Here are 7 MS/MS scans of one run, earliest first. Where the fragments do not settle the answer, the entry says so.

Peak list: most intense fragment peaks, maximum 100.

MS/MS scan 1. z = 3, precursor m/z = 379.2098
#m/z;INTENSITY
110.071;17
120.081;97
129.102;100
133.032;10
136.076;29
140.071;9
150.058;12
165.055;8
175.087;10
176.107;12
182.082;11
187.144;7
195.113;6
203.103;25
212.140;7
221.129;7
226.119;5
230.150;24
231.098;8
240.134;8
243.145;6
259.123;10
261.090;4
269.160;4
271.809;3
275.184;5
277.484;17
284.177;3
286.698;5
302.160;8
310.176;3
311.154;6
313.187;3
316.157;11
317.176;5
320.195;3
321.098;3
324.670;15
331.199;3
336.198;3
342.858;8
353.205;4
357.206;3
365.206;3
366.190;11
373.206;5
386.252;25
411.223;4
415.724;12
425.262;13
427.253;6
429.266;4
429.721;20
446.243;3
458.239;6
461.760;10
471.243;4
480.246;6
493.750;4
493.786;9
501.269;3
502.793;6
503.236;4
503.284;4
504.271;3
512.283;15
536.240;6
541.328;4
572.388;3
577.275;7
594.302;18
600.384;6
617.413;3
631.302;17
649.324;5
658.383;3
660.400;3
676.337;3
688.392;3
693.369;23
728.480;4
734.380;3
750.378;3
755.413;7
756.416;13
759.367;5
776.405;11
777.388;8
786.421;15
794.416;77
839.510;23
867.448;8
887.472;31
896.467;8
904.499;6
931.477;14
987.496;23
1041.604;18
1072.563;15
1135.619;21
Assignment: RTKTLKEEM
P(correct): 0.90
Modifications: none; Precursor error: +0.8 ppm; Backbone bonds with an ion: 6 of 8; Stretches of unproven order: R1-K3
What each peak is:
150.06 → y1
261.09 → y2-H2O
316.16 → y5-H2O++
373.21 → p-H2O+++
386.25 → b3
429.27 → b7++
493.79 → b8++
536.24 → y4
572.39 → a5
600.38 → b5
649.32 → y5
728.48 → b6
750.38 → y6
839.51 → b7-H2O
1135.62 → p

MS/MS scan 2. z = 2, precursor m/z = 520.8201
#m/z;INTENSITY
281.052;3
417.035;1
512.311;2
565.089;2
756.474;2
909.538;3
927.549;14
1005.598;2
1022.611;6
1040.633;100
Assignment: QRAVAINRL
P(correct): 0.85
Other contenders: something unlisted - 0.15
Modifications: none; Precursor error: +0.6 ppm; Backbone bonds with an ion: 2 of 8; Stretches of unproven order: Q1-R2, A3-R8
What each peak is:
512.31 → p-NH3++
756.47 → y7
909.54 → b8
1040.63 → p

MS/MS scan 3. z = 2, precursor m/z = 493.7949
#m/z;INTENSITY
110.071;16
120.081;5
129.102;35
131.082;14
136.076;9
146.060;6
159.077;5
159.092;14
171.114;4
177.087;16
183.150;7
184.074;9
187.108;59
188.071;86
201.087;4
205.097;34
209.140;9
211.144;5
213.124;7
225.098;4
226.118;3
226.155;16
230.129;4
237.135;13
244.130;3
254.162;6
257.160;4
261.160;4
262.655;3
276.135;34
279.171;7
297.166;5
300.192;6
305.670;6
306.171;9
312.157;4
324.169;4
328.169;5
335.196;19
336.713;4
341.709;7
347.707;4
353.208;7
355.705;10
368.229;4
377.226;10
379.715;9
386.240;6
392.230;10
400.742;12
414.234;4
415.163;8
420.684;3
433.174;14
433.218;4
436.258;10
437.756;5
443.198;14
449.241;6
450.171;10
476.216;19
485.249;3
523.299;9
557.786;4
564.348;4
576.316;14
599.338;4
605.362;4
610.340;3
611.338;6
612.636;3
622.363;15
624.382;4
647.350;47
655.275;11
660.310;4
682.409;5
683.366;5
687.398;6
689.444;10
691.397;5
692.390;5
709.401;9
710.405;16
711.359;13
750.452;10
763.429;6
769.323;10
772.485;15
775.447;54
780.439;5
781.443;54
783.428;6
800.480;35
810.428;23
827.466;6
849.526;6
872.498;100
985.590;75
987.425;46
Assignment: HVKPPQLPA
P(correct): 0.55
Other contenders: something unlisted - 0.45
What each peak is:
110.07 → Imm-H
187.11 → y2
209.14 → a2
237.14 → b2
300.19 → y3
335.20 → b6-H2O++
392.23 → b7-NH3++
400.74 → b7++
622.36 → y6
687.40 → b6
750.45 → y7
772.49 → a7
800.48 → b7
849.53 → y8
Apparently also in the isolation window: SAKVHSVAW, 2+, precursor 492.77. Ions: b2 159.08, y1 205.10, y2 276.14, b4 386.24, b5 523.30, b7 709.40, b8 780.44

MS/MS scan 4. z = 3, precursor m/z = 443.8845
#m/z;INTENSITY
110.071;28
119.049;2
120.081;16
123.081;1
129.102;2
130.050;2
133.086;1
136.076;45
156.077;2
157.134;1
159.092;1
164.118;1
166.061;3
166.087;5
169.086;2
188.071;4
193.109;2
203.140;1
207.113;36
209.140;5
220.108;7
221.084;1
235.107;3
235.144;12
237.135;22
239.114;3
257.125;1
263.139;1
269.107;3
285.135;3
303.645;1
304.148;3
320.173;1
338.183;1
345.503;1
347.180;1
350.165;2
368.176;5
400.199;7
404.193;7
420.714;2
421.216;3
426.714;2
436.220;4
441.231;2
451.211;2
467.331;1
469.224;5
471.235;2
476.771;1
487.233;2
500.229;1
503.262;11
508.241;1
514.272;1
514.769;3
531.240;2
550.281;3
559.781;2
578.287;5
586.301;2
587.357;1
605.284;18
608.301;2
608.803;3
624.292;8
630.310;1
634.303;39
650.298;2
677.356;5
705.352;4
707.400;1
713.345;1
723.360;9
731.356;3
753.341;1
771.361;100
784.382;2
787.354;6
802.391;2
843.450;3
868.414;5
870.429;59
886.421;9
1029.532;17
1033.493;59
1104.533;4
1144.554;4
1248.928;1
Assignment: unknown

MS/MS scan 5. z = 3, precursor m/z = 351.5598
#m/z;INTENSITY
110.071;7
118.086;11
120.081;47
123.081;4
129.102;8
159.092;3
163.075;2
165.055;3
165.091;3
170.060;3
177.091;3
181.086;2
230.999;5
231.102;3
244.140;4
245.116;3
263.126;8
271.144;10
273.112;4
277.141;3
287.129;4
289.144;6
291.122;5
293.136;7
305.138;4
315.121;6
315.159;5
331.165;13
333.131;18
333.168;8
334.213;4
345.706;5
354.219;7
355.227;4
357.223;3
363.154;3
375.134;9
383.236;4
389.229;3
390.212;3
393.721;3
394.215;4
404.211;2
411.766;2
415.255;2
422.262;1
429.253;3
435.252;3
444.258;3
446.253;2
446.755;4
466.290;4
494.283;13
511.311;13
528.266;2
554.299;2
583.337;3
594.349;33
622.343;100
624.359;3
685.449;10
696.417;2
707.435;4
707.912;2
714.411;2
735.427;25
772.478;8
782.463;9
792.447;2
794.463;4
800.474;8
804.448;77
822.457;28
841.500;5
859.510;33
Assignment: unassigned

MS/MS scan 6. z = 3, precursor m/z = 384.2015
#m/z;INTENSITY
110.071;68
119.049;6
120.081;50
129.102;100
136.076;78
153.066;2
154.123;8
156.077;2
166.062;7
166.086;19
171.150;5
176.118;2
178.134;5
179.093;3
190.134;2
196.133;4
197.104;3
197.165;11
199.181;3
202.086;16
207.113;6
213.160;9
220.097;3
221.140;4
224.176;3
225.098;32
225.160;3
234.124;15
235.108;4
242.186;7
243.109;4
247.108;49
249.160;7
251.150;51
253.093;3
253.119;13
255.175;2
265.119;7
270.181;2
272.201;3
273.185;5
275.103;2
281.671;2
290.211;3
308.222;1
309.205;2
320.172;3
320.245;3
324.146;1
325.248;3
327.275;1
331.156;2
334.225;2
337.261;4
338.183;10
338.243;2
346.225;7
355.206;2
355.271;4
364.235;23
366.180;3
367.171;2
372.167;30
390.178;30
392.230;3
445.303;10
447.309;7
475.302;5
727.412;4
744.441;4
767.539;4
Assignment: no confident match

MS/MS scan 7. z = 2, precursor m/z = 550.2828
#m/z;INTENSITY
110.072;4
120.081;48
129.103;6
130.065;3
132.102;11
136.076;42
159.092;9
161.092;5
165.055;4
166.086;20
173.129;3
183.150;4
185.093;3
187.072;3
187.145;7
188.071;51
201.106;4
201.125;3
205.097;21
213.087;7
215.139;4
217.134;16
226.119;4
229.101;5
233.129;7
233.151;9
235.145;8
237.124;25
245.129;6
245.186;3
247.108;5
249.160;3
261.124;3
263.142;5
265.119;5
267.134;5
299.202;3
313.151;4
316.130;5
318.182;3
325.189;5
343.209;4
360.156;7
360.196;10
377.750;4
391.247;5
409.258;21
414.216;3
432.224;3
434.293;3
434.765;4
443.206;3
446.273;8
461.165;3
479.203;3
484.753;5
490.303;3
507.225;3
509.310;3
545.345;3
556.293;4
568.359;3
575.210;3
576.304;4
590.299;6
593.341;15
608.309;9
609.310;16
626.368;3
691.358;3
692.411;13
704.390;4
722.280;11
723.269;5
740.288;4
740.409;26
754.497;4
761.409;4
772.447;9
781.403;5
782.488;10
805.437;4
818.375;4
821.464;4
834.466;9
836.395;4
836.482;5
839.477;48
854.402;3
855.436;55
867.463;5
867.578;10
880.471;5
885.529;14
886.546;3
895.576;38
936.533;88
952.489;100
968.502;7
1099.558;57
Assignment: FPDFFTRVA
P(correct): 0.95
Modifications: none; Precursor error: +1.1 ppm; Backbone bonds with an ion: 5 of 8; Stretches of unproven order: T6-A9
What each peak is:
120.08 → Imm-F
217.13 → a2
245.13 → b2
360.16 → b3
446.27 → y4
507.23 → b4
593.34 → y5
740.41 → y6
855.44 → y7
952.49 → y8
1099.56 → p
Apparently also in the isolation window: YPFFRGVTI, 2+, precursor 550.30. Ions: y1 132.10, y2 233.15, b2 261.12, y5 545.35, y6 692.41, y7 839.48, y8 936.53, b8 968.50

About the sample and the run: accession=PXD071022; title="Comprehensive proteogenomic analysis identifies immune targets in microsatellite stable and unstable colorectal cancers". The sample was obtained from Homo sapiens. Digestion protocol: none (no protease). Which instrument? Orbitrap Ascend.